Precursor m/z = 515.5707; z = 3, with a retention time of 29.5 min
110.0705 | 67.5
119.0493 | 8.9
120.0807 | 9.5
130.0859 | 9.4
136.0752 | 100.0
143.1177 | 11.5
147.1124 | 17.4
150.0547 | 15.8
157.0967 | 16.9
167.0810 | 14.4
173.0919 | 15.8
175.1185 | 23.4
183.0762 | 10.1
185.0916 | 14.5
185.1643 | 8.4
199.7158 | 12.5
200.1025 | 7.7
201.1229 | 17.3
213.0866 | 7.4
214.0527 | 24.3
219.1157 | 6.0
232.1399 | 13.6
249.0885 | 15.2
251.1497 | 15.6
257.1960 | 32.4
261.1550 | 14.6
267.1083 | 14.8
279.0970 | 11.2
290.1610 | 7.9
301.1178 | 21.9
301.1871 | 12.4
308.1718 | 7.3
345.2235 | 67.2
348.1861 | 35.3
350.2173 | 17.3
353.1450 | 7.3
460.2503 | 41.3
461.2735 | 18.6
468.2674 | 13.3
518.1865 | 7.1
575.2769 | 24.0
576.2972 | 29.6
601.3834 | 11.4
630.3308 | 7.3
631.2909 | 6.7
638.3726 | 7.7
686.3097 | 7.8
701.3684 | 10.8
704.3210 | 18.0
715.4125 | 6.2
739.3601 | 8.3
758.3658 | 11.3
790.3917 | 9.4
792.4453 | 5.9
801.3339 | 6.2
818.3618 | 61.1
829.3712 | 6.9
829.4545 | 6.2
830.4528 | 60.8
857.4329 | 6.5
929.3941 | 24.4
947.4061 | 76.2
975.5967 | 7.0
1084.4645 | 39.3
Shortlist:
1. TM(ox)VIHENEDDLGR: almost certain
Modified residues: oxidation on M2 | Chemical formula: C62H101N19O25S | Theoretical neutral mass: 1543.6937 Da | Precursor mass error: -2.2 ppm | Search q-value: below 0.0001 | Measured neutral mass: 1543.690 Da
Peaks accounted for: 110.0705 = H immonium; 175.1185 = y1; 185.0916 = b2-CH4SO; 232.1399 = y2; 249.0885 = b2; 345.2235 = y3; 350.2173 = internal VIH; 460.2503 = y4; 575.2769 = y5; 686.3097 = y6-H2O; 704.3210 = y6; 801.3339 = y7-NH3; 818.3618 = y7; 929.3941 = y8-H2O; 947.4061 = y8; 1084.4645 = y9

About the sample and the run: The sample is from Schistosoma mansoni. Experimental condition: material: esophageal fragment of adult worm; time: adult, 45 days after mouse infection. The peptides come from proteins digested with trypsin. The peptides were measured on Q Exactive HF.